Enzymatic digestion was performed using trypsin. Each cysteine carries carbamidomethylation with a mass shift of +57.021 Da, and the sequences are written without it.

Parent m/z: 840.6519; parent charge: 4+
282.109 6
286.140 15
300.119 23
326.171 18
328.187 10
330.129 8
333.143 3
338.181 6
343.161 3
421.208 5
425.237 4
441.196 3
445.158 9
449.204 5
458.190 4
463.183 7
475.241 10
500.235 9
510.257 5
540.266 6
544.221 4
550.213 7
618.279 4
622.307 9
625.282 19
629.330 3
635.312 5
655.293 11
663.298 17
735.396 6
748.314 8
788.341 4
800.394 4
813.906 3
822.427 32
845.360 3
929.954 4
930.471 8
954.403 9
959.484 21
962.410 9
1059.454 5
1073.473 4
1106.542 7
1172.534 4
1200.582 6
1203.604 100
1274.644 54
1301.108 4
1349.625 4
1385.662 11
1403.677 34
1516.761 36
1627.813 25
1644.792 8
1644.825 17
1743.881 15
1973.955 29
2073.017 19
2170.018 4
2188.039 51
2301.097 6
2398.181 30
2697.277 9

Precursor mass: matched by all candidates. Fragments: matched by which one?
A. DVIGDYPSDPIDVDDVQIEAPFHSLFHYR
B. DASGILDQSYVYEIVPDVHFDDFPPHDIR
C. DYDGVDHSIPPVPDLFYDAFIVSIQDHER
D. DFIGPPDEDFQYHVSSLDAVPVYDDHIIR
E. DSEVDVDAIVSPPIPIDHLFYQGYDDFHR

Choice A (DVIGDYPSDPIDVDDVQIEAPFHSLFHYR). Ion types: b and y; matched: 26 for A, 1 for B, 1 for C, 0 for D and 0 for E.

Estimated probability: 99%
Interpreted peaks:
* 282.109 = PSD-H2O internal
* 286.140 = IGD internal
* 300.119 = PSD internal
* 326.171 = DPI internal
* 328.187 = b3+
* 330.129 = DVD internal
* 338.181 = y2+
* 343.161 = DVQ internal
* 425.237 = PIDV internal
* 441.196 = DPID internal
* 445.158 = DVDD internal
* 449.204 = IGDY internal
* 458.190 = DDVQ internal
* 463.183 = DYPS internal
* 475.241 = y3+
* 500.235 = b5+
* 510.257 = PSDPI internal
* 540.266 = PIDVD internal
* 622.307 = y4+
* 625.282 = PSDPID internal
* 655.293 = PIDVDD internal
* 663.298 = b6+
* 735.396 = y5+
* 813.906 = y13-H2O++
* 822.427 = y6+
* 929.954 = y15++
* 959.484 = y7+
* 962.410 = b9+
* 1059.454 = b10+
* 1106.542 = y8+
* 1172.534 = b11+
* 1203.604 = y9+
* 1274.644 = y10+
* 1385.662 = y11-H2O+
* 1403.677 = y11+
* 1516.761 = y12+
* 1627.813 = y13-NH3+
* 1644.825 = y13+
* 1743.881 = y14+
* 1973.955 = y16+
* 2073.017 = y17+
* 2170.018 = y18-H2O+
* 2188.039 = y18+
* 2301.097 = y19+
* 2398.181 = y20+
* 2697.277 = y23+